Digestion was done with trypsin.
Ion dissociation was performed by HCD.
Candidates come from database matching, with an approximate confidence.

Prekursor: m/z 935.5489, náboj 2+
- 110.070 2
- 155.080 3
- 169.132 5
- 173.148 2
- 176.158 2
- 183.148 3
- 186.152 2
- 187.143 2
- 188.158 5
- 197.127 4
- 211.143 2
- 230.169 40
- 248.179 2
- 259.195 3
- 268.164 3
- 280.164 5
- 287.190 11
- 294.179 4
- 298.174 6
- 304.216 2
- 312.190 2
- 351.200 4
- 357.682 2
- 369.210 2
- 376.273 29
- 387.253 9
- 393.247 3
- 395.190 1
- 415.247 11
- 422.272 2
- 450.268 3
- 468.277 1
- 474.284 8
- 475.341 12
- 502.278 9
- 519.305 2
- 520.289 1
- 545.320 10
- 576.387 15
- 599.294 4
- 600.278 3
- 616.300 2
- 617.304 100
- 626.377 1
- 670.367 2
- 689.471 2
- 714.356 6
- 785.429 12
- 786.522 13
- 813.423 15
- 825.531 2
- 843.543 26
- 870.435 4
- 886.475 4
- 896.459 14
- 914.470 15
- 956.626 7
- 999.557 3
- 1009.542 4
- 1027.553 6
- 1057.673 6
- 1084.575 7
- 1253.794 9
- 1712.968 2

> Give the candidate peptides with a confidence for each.
* [TMT6plex]-GQSDPVTIGPLTVK[TMT6plex] (99%)

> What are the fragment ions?
ion	m/z
y1	376.273
y2	475.341
y3	576.387
y4	689.471
y5	786.522
y6	843.543
y7	956.626
y8	1057.673
y10	1253.794
b1	287.190
b2	415.247
b3	502.278
b4	617.304
b5	714.356
b6	813.423
b7	914.470
b8	1027.553
b9	1084.575
y6-H2O	825.531
b4-H2O	599.294
b4-NH3	600.278
b7-H2O	896.459
b8-H2O	1009.542
a1	259.195
a2	387.253
a3	474.284
a6	785.429
a7	886.475
a8	999.557
internal GP	155.080
internal PV-CO	169.132
internal PL-CO	183.148
internal PV	197.127
internal PL	211.143
internal IGP	268.164
internal PVT-H2O	280.164
internal PLT-H2O	294.179
internal PVT	298.174
internal PLT	312.190
internal TIGP	369.210
internal PVTIG	468.277
tag ion	230.169

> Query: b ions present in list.
b1, b2, b3, b4, b5, b6, b7, b8 and b9.

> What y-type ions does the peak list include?
y1, y2, y3, y4, y5, y6, y7, y8 and y10.

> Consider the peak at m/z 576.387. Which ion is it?
m/z 576.387 represents y3, namely the last 3 residues (TVK), charge 1+.